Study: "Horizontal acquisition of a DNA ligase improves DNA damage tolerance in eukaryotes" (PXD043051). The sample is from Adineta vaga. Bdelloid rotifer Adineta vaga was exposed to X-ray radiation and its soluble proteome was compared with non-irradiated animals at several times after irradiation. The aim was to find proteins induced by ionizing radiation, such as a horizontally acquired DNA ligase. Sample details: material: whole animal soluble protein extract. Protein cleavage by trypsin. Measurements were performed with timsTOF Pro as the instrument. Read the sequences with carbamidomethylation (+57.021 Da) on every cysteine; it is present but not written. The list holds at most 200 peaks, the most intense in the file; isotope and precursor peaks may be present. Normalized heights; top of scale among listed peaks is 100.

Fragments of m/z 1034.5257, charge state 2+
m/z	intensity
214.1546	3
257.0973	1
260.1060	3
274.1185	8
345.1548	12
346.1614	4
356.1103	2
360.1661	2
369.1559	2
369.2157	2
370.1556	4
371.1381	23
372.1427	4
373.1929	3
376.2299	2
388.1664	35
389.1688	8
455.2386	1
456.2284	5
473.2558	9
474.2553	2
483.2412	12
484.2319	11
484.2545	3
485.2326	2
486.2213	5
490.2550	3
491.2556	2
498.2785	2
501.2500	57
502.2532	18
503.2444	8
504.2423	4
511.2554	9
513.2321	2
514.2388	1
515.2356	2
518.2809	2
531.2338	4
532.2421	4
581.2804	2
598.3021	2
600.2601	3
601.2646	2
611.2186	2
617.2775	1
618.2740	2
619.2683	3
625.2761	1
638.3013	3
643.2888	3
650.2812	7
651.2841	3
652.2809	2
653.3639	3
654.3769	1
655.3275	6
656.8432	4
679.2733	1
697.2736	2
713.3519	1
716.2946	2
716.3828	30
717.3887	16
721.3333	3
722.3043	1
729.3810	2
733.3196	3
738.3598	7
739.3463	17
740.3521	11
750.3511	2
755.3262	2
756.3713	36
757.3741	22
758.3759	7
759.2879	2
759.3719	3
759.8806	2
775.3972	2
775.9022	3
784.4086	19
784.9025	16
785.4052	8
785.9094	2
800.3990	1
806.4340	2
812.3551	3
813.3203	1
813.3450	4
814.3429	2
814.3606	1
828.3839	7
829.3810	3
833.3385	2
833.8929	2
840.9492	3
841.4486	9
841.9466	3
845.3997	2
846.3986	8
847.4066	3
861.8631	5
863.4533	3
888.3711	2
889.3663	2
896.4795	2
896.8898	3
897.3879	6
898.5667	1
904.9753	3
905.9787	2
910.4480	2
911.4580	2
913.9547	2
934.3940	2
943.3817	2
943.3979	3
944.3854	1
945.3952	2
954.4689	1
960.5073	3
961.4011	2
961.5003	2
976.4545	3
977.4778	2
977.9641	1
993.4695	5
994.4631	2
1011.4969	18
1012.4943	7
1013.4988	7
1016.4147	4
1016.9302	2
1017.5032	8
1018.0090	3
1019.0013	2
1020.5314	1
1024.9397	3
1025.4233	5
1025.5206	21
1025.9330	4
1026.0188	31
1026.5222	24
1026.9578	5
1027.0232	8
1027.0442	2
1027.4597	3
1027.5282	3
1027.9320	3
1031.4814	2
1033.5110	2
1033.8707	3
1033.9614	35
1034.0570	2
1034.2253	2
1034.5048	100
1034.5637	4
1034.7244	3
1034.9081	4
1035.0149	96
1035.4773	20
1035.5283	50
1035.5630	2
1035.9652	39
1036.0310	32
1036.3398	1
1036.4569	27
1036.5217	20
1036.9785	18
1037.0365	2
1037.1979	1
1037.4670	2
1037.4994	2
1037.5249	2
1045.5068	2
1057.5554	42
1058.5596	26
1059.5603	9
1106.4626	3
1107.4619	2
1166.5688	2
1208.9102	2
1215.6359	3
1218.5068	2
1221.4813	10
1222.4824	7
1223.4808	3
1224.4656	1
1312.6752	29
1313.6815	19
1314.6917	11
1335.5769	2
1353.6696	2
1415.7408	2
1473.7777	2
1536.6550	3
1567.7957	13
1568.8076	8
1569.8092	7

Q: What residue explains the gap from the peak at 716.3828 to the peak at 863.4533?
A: The two peaks differ by 147.0705; this matches phenylalanine (F), residue mass 147.0684.

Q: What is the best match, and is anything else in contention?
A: QMQLPGTPGTPPFPTIEEK (0.99)

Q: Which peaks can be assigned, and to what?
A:
* 260.1060 = b2
* 360.1661 = a3
* 369.2157 = internal LPGT
* 370.1556 = b3-H2O
* 371.1381 = b3-NH3
* 372.1427 = b3-NH3 isotope
* 373.1929 = internal MQL
* 388.1664 = b3
* 389.1688 = b3 isotope
* 473.2558 = a4
* 474.2553 = a4 isotope
* 483.2412 = b4-H2O
* 484.2319 = b4-NH3
* 485.2326 = b4-NH3 isotope
* 501.2500 = b4
* 502.2532 = b4 isotope
* 511.2554 = internal PGTPGT
* 518.2809 = y4
* 581.2804 = b5-NH3
* 598.3021 = b5
* 638.3013 = b6-NH3
* 653.3639 = internal PPFPTI
* 655.3275 = b6
* 656.8432 = y12++
* 716.3828 = y6
* 717.3887 = y6 isotope
* 738.3598 = b7-H2O
* 739.3463 = b7-NH3
* 740.3521 = b7-NH3 isotope
* 756.3713 = b7
* 757.3741 = b7 isotope
* 758.3759 = b7 2nd isotope
* 775.3972 = y15-H2O++
* 775.9022 = y15-NH3++
* 784.4086 = y15++
* 840.9492 = y16++
* 863.4533 = y7
* 904.9753 = y17++
* 910.4480 = b9
* 911.4580 = b9 isotope
* 960.5073 = y8
* 993.4695 = b10-H2O
* 1011.4969 = b10
* 1012.4943 = b10 isotope
* 1013.4988 = b10 2nd isotope
* 1025.5206 = precursor-H2O++
* 1026.0188 = precursor-NH3++
* 1026.5222 = precursor-NH3++ isotope
* 1027.0232 = precursor-NH3++ 2nd isotope
* 1027.5282 = precursor-NH3++ 3rd isotope
* 1057.5554 = y9
* 1058.5596 = y9 isotope
* 1059.5603 = y9 2nd isotope
* 1215.6359 = y11
* 1312.6752 = y12
* 1313.6815 = y12 isotope
* 1314.6917 = y12 2nd isotope
* 1567.7957 = y15
* 1568.8076 = y15 isotope
* 1569.8092 = y15 2nd isotope

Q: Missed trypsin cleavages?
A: Missed cleavages: none.

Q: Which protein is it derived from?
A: RRM domain-containing protein (BJG266_LOCUS23262, A0A815CHK5, Adineta steineri), residues 71 to 89.

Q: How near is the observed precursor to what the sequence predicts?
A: Error +1.0 ppm vs. calculated m/z 1034.5246.